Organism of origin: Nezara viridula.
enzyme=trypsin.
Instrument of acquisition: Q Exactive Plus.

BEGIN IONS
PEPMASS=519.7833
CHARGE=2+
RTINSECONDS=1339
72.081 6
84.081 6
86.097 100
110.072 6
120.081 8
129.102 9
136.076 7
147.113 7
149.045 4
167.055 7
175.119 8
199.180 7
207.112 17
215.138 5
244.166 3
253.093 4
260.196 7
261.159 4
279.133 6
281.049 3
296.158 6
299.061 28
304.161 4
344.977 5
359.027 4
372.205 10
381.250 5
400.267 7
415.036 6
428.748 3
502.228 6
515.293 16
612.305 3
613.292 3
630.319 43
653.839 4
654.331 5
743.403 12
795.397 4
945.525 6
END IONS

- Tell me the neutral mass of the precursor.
  Neutral mass = 2 × (m/z − 1.00728) = 1037.552 Da.

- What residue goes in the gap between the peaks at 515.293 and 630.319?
  The gap comes to 115.026. The residue that fits is aspartate (D), residue mass 115.027.

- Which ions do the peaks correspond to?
  y1 (147.113) | y2 (244.166) | y3 (400.267) | y4 (515.293) | y5 (630.319) | y6 (743.403) | y6^2+ (372.205) | y7^2+ (428.748) | b3 (296.158) | b7 (795.397) | y1-H2O (129.102) | y5-H2O (612.305) | y5-NH3 (613.292) | b3-NH3 (279.133) | immonium K-NH3 (84.081) | immonium L/I (86.097)

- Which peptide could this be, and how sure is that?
  1. [Gln->pyro-Glu]-QALIDDRPK [confident]

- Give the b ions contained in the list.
  b3 and b7.

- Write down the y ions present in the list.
  y1, y2, y3, y4, y5, y6 and y7.